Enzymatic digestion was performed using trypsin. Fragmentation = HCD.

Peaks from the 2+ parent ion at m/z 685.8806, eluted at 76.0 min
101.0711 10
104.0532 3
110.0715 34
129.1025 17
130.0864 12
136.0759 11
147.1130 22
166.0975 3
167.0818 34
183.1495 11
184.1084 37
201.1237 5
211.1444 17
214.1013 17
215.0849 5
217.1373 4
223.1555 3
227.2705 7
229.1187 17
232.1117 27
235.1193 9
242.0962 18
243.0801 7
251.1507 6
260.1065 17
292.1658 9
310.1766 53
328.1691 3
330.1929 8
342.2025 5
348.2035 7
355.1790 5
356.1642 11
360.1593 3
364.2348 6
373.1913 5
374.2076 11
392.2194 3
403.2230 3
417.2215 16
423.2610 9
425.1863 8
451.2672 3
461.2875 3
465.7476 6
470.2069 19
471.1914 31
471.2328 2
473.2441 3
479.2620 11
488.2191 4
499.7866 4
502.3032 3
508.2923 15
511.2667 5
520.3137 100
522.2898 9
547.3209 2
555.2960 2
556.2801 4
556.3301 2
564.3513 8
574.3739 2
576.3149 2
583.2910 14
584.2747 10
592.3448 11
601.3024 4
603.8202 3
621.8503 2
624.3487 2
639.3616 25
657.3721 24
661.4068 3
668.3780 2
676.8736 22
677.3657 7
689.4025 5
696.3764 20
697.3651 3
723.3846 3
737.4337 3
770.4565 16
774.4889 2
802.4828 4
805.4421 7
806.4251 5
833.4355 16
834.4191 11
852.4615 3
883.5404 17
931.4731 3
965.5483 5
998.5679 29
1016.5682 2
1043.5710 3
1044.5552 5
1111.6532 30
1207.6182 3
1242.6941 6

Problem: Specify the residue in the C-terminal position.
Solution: Residue: lysine (K).

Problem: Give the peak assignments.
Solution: 147.1130 -> y1 +K | 310.1766 -> y2 +Y | 423.2610 -> y3 +I | 520.3137 -> y4 +P | 657.3721 -> y5 +H | 770.4565 -> y6 +L | 883.5404 -> y7 +L | 998.5679 -> y8 +D | 499.7866 -> y8^2 | 1111.6532 -> y9 +L | 556.3301 -> y9^2 | 1242.6941 -> y10 +M | 621.8503 -> y10^2 | 260.1065 -> b2 +QM | 373.1913 -> b3 +L | 488.2191 -> b4 +D | 601.3024 -> b5 +L | 129.1025 -> y1-H2O | 130.0864 -> y1-NH3 | 292.1658 -> y2-H2O | 502.3032 -> y4-H2O | 547.3209 -> y9-H2O^2 | 242.0962 -> b2-H2O | 243.0801 -> b2-NH3 | 355.1790 -> b3-H2O | 356.1642 -> b3-NH3 | 470.2069 -> b4-H2O | 471.1914 -> b4-NH3 | 583.2910 -> b5-H2O | 584.2747 -> b5-NH3 | 696.3764 -> b6-H2O | 697.3651 -> b6-NH3 | 833.4355 -> b7-H2O | 834.4191 -> b7-NH3 | 417.2215 -> b7-H2O^2 | 931.4731 -> b8-NH3 | 465.7476 -> b8-H2O^2 | 1043.5710 -> b9-H2O | 1044.5552 -> b9-NH3 | 522.2898 -> b9-H2O^2 | 1207.6182 -> b10-NH3 | 603.8202 -> b10-H2O^2 | 101.0711 -> a1 | 232.1117 -> a2 | 676.8736 -> prec-H2O^2 | 677.3657 -> prec-NH3^2 | 183.1495 -> internal-PI-CO | 201.1237 -> internal-LD-CO | 211.1444 -> internal-PI | 223.1555 -> internal-LH-CO | 229.1187 -> internal-LD | 235.1193 -> internal-HP | 251.1507 -> internal-LH | 342.2025 -> internal-LDL | 348.2035 -> internal-LHP | 360.1593 -> internal-MLD | 364.2348 -> internal-LLH | 374.2076 -> internal-PIY | 461.2875 -> internal-LLHP | 473.2441 -> internal-MLDL | 479.2620 -> internal-DLLH | 511.2667 -> internal-HPIY | 104.0532 -> imm(M) | 110.0715 -> imm(H) | 136.0759 -> imm(Y)

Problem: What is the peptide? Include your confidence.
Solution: QMLDLLHPIYK [99%]